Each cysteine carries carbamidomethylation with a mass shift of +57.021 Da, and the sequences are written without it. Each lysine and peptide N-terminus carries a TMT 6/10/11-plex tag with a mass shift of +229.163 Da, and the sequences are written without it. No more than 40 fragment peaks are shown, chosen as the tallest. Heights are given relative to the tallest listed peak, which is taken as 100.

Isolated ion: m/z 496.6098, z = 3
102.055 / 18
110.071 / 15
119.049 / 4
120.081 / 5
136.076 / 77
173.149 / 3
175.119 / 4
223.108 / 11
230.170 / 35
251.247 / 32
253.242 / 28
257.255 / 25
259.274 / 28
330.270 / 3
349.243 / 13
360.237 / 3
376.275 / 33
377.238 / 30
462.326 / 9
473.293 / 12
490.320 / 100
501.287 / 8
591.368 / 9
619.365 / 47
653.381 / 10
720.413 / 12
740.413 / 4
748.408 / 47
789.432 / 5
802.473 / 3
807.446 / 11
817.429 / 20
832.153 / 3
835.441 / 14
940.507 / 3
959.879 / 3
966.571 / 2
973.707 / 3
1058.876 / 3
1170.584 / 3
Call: FLEESYNK
Match confidence: 0.99
Chemical formula: C63[13C]8H108N12[15N]2O20 | Monoisotopic mass: 1486.8073 Da | Precursor mass error: +0.2 ppm | Intensity explained: 73% | Cleavages seen: 6 of 7 | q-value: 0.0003 | From protein: Sperm microtubule inner protein 1 C-terminal domain-containing protein (MGAL_10B024071, A0A8B6G6D6) | Order taken from the database: Y6-N7
Fragment ions:
b2: 490.320
imm Y: 136.076
b3: 619.365
b4: 748.408
intact tag: 230.170
y1: 376.275
b1: 377.238
b5-H2O: 817.429
imm E: 102.055
b5: 835.441
a1: 349.243
y2-NH3: 473.293
a4: 720.413
a5: 807.446
y3: 653.381
a3: 591.368
a2: 462.326
imm F: 120.081
y4: 740.413

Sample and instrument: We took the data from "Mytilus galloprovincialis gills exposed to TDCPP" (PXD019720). Organism: Mytilus galloprovincialis. The sample: run type: fraction series; material: gills; mixed conditions: control, solvent control (acetone) and TDCPP 10 µg/L at 7 and 28 days; extract: high pH reversed-phase peptide fraction; fraction: fraction 4. The digesting enzyme was trypsin. Acquired on LTQ Orbitrap Elite.